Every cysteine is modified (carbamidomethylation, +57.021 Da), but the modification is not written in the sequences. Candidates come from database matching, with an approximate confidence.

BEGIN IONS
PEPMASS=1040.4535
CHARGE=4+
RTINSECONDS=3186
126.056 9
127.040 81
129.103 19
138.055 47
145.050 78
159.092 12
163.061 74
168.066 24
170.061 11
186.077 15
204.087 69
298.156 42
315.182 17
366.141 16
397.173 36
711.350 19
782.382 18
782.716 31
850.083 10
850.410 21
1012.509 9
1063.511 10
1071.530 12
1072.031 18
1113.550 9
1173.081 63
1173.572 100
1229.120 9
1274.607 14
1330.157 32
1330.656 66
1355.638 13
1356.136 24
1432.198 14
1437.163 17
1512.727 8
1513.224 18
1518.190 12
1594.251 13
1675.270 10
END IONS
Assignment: none found
Observed mass: 4157.785 Da

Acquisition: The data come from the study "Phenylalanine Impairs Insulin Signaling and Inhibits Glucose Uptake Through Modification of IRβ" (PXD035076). Organism: Homo sapiens. Sample details: strain: HepG2; material: cells; genotype: ectopic expression of FLAG-tagged insulin receptor; extract: anti-FLAG immunoprecipitation of insulin receptor, on-bead trypsin digest. Protease: trypsin. Instrument: Orbitrap Fusion Lumos; fragmentation: HCD.